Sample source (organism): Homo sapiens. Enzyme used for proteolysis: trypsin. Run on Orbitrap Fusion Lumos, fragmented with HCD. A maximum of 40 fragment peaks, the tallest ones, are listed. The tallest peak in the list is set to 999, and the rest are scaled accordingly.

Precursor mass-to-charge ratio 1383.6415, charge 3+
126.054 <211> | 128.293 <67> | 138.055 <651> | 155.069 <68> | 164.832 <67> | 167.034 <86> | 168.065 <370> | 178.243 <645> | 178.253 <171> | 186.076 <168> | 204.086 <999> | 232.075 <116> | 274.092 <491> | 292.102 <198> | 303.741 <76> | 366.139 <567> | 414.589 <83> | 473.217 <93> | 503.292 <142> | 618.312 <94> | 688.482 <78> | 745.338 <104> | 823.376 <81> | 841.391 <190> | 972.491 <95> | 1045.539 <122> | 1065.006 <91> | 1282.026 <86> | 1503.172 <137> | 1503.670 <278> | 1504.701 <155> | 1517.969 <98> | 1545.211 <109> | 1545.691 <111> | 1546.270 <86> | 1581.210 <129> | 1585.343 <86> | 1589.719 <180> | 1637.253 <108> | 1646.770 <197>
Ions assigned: 503.292 is y4, 618.312 is y5, 1045.539 is y9, 1503.670 is y26++, 1589.719 is y28++, 232.075 is b2, 473.217 is b4, 745.338 is b7, 1581.210 is b29++, 1545.691 is y27-NH3++, 1637.253 is y29-H2O++, 841.391 is b8-NH3
Candidates:
* AC[Carbamidomethyl]LQNSAIIATPEQLQ[Deamidated]AAYEDGFHQC[Carbamidomethyl]DAGWLADQTVR (0.25)
* AC[Carbamidomethyl]LQNSAIIATPEQLQAAYEDGFHQ[Deamidated]C[Carbamidomethyl]DAGWLADQTVR (0.20)
* AC[Carbamidomethyl]LQNSAIIATPEQ[Deamidated]LQAAYEDGFHQC[Carbamidomethyl]DAGWLADQTVR (0.20)
* AC[Carbamidomethyl]LQNSAIIATPEQLQAAYEDGFHQC[Carbamidomethyl]DAGWLADQTVR as its M+1 isotope (0.05)
* anything else (0.30)